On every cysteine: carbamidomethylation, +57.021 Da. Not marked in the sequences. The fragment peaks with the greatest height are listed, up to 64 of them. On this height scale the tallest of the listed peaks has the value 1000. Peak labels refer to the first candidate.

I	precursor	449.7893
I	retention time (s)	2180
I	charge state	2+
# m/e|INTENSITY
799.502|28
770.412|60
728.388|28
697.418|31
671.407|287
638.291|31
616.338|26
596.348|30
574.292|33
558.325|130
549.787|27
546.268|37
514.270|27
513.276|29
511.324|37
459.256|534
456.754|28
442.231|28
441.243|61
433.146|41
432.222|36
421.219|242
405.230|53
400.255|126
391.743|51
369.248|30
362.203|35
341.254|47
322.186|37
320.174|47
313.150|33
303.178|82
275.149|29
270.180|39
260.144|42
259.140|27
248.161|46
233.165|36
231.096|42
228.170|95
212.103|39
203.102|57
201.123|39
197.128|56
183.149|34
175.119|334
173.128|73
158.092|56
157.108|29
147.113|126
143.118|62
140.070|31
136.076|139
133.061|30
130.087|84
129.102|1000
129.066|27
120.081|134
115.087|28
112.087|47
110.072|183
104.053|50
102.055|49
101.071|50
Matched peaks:
147.11	y1
248.16	y2
362.20	y3
459.26	y4
558.33	y5
671.41	y6
799.50	y7
400.26	y7^2
228.17	b2
341.25	b3
129.10	y1-H2O
130.09	y1-NH3
441.24	y4-H2O
442.23	y4-NH3
391.74	y7-NH3^2
313.15	internal-PNT
Best candidate: VKLVPNTK, very high
PTMs: none
Formula: C41H75N11O11
Mass error: -0.8 ppm
Matched intensity: 50%
Bonds covered: 7 of 7
Protein: Transmembrane 9 superfamily member 3 (Tm9sf3, Q9ET30)
Location: 179-186
Organism: Mus musculus
Order not shown by the fragments: none

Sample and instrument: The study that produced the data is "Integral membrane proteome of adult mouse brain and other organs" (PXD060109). Taxonomy: Mus musculus. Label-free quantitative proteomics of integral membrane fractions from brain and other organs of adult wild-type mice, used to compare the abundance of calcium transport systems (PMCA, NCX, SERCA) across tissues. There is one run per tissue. Sample conditions: genotype: wild type; material: spleen; extract: integral membrane fraction (carbonate-extracted); time: adult. Proteins were cut into peptides with trypsin.